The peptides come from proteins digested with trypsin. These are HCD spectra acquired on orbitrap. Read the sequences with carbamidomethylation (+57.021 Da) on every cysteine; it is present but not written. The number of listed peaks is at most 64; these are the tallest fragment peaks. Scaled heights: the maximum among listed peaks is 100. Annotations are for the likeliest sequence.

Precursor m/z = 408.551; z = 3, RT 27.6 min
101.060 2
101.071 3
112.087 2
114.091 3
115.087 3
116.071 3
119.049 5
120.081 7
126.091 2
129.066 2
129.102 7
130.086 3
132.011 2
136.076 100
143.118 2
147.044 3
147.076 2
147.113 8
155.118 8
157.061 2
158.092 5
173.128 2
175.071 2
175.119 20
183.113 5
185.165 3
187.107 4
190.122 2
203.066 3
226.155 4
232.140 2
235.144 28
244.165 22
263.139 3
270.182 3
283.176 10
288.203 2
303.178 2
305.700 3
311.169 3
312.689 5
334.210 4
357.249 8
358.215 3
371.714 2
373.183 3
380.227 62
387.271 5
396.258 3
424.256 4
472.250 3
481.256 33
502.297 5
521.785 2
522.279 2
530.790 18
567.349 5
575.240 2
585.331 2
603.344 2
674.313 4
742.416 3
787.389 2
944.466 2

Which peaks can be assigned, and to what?
175.119 (y1); 288.203 (y2); 387.271 (y3); 502.297 (y4); 380.227 (y6²⁺); 481.256 (y8²⁺); 530.790 (y9²⁺); 263.139 (b2); 158.092 (y1-NH3); 742.416 (y6-NH3); 371.714 (y6-NH3²⁺); 472.250 (y8-H2O²⁺); 521.785 (y9-H2O²⁺); 522.279 (y9-NH3²⁺); 235.144 (a2); 175.071 (int. SD-CO); 187.107 (int. VS); 203.066 (int. SD); 373.183 (int. DTR); 112.087 (immonium R-NH3); 136.076 (immonium Y)

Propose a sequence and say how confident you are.
YVSDTRDVLR
Match probability: 99%

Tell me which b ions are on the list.
b2.